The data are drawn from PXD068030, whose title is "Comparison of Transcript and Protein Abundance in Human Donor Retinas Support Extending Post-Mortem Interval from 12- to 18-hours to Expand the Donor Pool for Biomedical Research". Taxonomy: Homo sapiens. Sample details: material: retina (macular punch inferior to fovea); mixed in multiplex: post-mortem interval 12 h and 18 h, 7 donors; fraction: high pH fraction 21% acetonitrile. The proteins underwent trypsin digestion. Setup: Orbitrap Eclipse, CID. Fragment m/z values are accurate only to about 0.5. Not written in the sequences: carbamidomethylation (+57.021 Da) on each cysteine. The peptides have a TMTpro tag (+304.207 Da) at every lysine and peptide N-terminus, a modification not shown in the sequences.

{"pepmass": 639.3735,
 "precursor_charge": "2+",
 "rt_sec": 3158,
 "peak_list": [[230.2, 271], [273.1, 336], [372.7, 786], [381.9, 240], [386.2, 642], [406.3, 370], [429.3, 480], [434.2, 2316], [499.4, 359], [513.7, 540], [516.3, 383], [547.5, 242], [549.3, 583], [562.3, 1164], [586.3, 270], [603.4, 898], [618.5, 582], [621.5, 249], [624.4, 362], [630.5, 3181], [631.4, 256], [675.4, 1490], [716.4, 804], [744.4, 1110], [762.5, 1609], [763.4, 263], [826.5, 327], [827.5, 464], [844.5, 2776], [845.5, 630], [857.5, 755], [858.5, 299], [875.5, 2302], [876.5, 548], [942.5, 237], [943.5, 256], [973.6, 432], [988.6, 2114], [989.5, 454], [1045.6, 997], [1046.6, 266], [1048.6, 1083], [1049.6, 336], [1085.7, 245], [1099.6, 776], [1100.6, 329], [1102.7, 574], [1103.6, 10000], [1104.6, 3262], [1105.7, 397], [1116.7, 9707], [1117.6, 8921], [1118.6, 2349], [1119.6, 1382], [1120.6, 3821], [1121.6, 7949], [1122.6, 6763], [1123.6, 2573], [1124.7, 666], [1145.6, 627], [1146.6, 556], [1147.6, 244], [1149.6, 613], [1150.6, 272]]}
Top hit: EQLSLLDR (prob. 99%)
Formula: C49[13C]7H97N13[15N]2O18 | Calculated monoisotopic mass: 1276.7312 Da | Share of listed intensity explained: 40% | Bond coverage: 7 of 7 | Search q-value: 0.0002 | From protein: Alpha-1-antichymotrypsin (SERPINA3, P01011) | Position in protein: 145-152 | Neutral mass: 1276.732 Da | Residues whose order the peaks leave open: none
Ions assigned:
mz,ion
273.1,y2-NH3
386.2,y3-NH3
406.3,a1
434.2,b1
516.3,y4
562.3,b2
586.3,y5-NH3
603.4,y5
630.5,precursor-H2O++
675.4,b3
716.4,y6
744.4,b4-H2O
762.5,b4
763.4,b4 iso1
826.5,y7-H2O
827.5,y7-NH3
844.5,y7
845.5,y7 iso1
857.5,b5-H2O
875.5,b5
876.5,b5 iso1
988.6,b6
989.5,b6 iso1
1085.7,b7-H2O
1103.6,b7
1104.6,b7 iso1